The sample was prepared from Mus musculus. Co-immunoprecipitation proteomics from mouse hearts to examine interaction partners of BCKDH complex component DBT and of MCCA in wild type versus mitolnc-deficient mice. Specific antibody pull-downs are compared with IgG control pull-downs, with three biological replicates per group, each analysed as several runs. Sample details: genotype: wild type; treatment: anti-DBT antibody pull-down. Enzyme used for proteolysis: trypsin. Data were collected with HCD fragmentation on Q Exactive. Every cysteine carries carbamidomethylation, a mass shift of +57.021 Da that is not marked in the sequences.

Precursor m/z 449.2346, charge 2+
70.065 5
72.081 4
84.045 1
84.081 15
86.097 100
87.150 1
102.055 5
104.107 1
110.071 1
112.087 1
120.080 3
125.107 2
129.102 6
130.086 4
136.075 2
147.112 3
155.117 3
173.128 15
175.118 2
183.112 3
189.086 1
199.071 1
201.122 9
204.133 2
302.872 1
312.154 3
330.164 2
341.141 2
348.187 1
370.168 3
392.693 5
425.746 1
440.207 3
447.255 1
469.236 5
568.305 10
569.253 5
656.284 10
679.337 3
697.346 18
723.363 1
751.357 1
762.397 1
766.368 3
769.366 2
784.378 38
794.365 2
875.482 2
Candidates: unknown
Observed mass: 896.455 Da